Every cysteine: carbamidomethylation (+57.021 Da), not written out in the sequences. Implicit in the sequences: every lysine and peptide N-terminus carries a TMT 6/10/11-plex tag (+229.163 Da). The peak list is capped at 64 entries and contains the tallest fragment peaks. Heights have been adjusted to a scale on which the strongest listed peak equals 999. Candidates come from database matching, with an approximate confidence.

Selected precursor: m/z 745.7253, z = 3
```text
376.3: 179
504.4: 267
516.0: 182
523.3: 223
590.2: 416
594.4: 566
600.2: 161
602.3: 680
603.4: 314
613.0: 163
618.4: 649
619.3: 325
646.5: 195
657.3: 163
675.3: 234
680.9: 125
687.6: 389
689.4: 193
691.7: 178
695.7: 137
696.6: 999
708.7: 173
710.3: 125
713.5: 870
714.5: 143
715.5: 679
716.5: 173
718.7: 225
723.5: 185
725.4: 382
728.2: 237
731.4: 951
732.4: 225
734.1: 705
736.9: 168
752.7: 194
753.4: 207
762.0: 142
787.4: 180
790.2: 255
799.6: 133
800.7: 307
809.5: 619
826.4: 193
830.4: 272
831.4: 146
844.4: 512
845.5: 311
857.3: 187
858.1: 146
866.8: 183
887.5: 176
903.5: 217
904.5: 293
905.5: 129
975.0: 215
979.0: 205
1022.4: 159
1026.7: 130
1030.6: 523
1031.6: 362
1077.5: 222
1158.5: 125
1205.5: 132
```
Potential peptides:
#1 GDTVIDGW[+3.9949]QWLINDTLR | 90%
Modifications: oxidation to kynurenine on W8 | Theoretical neutral mass: 2234.1534 Da | Matched intensity: 52% | Bonds covered: 10 of 16 | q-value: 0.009 | Protein: Tubulin-specific chaperone D (TBCD, Q9BTW9) | Species: Homo sapiens | Precursor neutral mass: 2234.154 Da | Order not fixed by the main ion series: G1-V4, D14-R17
Fragment annotation: 504.4 y4+, 516.0 y8++, 594.4 b9-H2O++, 602.3 b4+, 618.4 y5+, 619.3 y5+ isotope, 675.3 y10++, 687.6 b10-H2O++, 696.6 b10++, 715.5 b5+, 716.5 b5+ isotope, 731.4 y6+, 732.4 y6+ isotope, 800.7 b12-H2O++, 809.5 b12++, 830.4 b6+, 831.4 b6+ isotope, 844.4 y7+, 845.5 y7+ isotope, 887.5 b7+, 1030.6 y8+, 1031.6 y8+ isotope, 1077.5 b8+, 1158.5 y9+

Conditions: The sample comes from Homo sapiens. Sample details: fraction: 17. Enzyme used for proteolysis: trypsin. Fragmentation was carried out by CID, with Orbitrap Fusion Lumos as the instrument. Fragment m/z values are accurate only to about 0.5.